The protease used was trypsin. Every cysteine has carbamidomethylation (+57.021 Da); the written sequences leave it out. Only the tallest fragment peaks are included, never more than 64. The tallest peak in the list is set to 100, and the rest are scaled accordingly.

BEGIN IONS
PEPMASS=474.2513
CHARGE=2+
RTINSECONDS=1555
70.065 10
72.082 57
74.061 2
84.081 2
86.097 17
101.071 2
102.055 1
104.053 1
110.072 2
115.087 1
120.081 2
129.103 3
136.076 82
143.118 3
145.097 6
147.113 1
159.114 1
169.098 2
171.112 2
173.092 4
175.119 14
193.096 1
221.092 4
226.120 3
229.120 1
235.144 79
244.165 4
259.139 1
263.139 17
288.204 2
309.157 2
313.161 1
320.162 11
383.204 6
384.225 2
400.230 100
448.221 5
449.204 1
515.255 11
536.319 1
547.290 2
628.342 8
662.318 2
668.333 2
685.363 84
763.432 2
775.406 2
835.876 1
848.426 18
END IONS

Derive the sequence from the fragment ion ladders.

Charge 2+ and m/z 474.2513 put the neutral mass of the precursor at 946.488 Da.

We read the y series from the C-terminus, starting from water plus a proton (19.018):
y1 175.119: +156.101 = R
y3 400.230: +225.111 = a gap that may be P + Q (this step gives no order)
y4 515.255: +115.025 = D
y5 628.342: +113.087 = L/I
y6 685.363: +57.021 = G
y7 848.426: +163.063 = Y
From: last y ion; to: whole peptide (MH+); difference: 99.07 = V

Starting from a proton (1.007), the b series reads from the N-terminus:
b2 263.139: +262.132 = a gap that may be V + Y (this step gives no order)
b3 320.162: +57.023 = G

Result: VYGLD<gap 225.111>R, incomplete where a mass is shown. I and L are not distinguished.

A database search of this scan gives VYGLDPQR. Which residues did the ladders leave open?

Gap 225.111 -> PQ (225.111)
Total: 946.487 Da calculated, 946.488 Da from the precursor.

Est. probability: 99%
Annotated peaks:
175.119 → y1 +R
400.230 → y3 +PQ
515.255 → y4 +D
628.342 → y5 +L
685.363 → y6 +G
848.426 → y7 +Y
263.139 → b2 +VY
320.162 → b3 +G
383.204 → y3-NH3
668.333 → y6-NH3
235.144 → a2
143.118 → internal-GL-CO
171.112 → internal-GL
193.096 → internal-YG-CO
221.092 → internal-YG
226.120 → internal-PQ
229.120 → internal-LD
449.204 → internal-YGLD
70.065 → Imm-P
72.082 → Imm-V
86.097 → Imm-L/I
101.071 → Imm-Q
136.076 → Imm-Y